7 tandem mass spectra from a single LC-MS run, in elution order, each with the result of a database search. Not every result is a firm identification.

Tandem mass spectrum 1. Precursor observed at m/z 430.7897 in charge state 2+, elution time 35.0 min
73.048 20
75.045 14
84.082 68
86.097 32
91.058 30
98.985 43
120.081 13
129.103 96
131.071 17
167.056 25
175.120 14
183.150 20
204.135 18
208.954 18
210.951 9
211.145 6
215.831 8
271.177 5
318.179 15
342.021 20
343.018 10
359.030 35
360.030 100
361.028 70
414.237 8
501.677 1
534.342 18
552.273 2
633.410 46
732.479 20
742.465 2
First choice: KVVFVIR - 0.90
Matched intensity: 28%
Ions assigned: 84.08 is imm. K-NH3, 633.41 is y5, 86.10 is imm. L/I, 732.48 is y6, 534.34 is y4, 175.12 is y1, 120.08 is imm. F, 211.15 is b2-NH3, 271.18 is y2-NH3

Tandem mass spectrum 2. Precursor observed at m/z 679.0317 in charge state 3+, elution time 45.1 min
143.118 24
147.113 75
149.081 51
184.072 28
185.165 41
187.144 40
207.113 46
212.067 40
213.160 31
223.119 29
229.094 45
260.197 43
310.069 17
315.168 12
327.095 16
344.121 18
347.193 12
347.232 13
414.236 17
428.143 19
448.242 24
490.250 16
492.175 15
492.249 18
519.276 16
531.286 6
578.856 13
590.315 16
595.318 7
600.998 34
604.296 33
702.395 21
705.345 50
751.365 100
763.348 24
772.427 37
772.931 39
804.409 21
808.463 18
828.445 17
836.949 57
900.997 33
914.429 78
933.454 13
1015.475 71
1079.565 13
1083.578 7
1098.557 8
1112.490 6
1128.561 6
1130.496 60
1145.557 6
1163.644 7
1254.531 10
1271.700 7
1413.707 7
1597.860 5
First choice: AYKENASDALDRGVVVSIK - 0.90
Matched intensity: 27%
Ions assigned: 147.11 is y1, 836.95 is y16²⁺, 207.11 is a2, 260.20 is y2, 772.93 is y15²⁺+i, 772.43 is y15²⁺, 601.00 is y17³⁺, 901.00 is y17²⁺, 492.25 is b4, 578.86 is y11²⁺, 347.23 is y3
Likely co-fragmented peptide: NNDTYFNDDIK (2+), giving 229.09 is b2, 344.12 is b3, 490.25 is y4, 604.30 is y5, 751.37 is y6, 914.43 is y7, 1015.48 is y8, 1130.50 is y9

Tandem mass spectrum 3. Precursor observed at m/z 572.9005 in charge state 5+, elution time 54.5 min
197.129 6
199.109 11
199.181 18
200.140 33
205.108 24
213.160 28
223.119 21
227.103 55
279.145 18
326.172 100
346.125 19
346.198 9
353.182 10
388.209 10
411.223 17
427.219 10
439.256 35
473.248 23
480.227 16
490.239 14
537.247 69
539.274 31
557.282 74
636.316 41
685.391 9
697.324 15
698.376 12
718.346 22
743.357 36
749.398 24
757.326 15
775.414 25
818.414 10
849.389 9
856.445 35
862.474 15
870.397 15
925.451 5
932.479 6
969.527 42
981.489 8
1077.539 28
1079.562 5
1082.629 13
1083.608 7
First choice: unidentified

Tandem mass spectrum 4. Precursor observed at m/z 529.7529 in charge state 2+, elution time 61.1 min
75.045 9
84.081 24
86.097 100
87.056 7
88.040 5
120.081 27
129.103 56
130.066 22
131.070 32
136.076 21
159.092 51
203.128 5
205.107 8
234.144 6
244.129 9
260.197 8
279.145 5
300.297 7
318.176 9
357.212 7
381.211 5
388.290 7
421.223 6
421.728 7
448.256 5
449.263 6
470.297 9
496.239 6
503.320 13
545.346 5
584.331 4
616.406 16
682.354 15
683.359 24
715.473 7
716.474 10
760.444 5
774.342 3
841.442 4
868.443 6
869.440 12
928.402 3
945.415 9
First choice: LGNFMDFSK - 0.85
Matched intensity: 41%
Ions assigned: 86.10 is imm. L/I, 129.10 is y1-H2O, 120.08 is imm. F, 84.08 is imm. K-NH3, 945.42 is y8, 87.06 is imm. N, 234.14 is y2, 496.24 is y4, 381.21 is y3, 88.04 is imm. D, 774.34 is y6

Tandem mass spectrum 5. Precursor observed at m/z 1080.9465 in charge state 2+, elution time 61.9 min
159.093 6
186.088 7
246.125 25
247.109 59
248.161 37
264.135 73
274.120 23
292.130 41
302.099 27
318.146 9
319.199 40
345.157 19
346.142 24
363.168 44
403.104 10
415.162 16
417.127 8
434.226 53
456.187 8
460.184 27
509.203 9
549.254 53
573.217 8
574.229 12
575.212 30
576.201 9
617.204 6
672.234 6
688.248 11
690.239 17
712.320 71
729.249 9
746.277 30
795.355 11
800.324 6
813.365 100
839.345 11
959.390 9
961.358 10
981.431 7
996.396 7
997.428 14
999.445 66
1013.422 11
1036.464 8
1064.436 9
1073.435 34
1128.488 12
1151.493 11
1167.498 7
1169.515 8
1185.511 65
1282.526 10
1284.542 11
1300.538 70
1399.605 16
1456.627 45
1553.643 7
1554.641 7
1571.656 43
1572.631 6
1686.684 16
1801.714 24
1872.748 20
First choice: no peptide assigned

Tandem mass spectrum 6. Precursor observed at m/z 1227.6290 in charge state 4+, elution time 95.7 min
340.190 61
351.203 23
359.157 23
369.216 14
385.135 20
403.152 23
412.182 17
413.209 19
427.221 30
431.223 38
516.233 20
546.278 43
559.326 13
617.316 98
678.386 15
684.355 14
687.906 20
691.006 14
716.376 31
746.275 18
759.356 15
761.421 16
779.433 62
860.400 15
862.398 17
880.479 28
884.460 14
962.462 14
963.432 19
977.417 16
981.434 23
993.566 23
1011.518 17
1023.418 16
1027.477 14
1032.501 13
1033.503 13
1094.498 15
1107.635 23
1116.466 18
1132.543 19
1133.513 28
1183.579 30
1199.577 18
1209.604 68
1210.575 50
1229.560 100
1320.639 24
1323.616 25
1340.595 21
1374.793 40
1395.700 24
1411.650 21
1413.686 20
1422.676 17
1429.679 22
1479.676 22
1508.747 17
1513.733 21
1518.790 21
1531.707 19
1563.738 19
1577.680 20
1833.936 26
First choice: unknown

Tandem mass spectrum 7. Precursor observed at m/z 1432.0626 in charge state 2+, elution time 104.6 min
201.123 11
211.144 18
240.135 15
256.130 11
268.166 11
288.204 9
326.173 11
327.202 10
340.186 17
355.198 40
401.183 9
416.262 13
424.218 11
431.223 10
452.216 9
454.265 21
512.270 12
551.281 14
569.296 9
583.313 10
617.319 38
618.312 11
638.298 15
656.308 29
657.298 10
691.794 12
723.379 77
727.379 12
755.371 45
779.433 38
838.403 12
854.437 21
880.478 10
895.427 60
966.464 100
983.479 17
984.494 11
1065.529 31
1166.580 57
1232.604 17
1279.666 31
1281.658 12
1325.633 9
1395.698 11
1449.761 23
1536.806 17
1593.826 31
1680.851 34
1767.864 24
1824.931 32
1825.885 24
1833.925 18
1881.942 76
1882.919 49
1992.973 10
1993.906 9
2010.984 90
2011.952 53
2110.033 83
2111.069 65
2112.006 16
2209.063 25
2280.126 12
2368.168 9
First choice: not identified

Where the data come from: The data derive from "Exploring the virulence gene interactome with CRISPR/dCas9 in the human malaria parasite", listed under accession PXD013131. The specimen is from Plasmodium falciparum 3D7. Formaldehyde cross-linked ring-stage parasites, nuclear chromatin sonicated, anti-HA immunoprecipitation of dCas9-3HA, on-bead trypsin/LysC digestion, C18 StageTip desalting; nanoLC-MS/MS data-dependent label-free on Q Exactive HF-X. Conditions of this sample: strain: 3D7. Digestion: trypsin. Recorded with HCD fragmentation (instrument: Q Exactive HF-X).